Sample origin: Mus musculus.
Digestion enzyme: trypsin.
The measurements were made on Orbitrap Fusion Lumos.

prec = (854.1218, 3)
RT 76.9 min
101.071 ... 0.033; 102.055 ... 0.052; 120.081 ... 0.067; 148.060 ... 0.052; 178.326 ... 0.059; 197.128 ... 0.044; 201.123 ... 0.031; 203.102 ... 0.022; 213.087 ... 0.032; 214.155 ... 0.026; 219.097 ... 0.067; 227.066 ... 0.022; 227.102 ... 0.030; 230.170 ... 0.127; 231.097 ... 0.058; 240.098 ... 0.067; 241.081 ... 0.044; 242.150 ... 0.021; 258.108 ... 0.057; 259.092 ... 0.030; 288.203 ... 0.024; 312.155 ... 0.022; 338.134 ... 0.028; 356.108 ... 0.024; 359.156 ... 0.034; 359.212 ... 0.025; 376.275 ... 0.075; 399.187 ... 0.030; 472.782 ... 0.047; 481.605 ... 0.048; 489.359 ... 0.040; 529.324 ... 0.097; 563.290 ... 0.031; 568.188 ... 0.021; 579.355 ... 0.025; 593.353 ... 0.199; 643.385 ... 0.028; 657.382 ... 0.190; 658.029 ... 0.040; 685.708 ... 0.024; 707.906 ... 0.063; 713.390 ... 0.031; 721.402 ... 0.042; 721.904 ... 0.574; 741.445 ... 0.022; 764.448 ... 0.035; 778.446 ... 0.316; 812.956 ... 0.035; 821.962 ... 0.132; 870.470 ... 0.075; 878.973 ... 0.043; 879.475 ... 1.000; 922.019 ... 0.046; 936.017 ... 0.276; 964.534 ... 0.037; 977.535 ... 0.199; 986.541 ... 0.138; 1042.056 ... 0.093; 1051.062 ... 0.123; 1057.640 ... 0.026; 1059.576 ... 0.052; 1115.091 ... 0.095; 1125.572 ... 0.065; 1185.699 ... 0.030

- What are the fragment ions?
  y1 +E (148.06), y2 +A (219.10), b1 +(tmt)-E (359.21), b4^2 +NK(tmt)N (472.78), b5 +L (1057.64), b5^2 (529.32), b6 +Q (1185.70), b6^2 (593.35), b7^2 +Q (657.38), b8^2 +E (721.90), b9^2 +I (778.45), b10^2 +S (821.96), b11^2 +D (879.48), b12^2 +L (936.02), b13^2 +T (986.54), b14^2 +E (1051.06), b15^2 +Q (1115.09), b8-17^2 (713.39), b10-18^2 (812.96), b11-18^2 (870.47), b13-18^2 (977.54), b14-18^2 (1042.06), int. IS (201.12), int. TE-28 (203.10), int. TE-18 (213.09), int. LQ-28 (214.16), int. TE (231.10), int. QE-18 (240.10), int. LQ (242.15), int. QE (258.11), int. TEQ (359.16), immonium Q (101.07), immonium E (102.06), intact tag (230.17)

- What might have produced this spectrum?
  (tmt)-ENK(tmt)NLQQEISDLTEQIAE
Posterior probability: 99%

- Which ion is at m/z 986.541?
  The peak at m/z 986.541 belongs to b13^2, i.e. the first 13 residues (ENKNLQQEISDLT), charge 2+.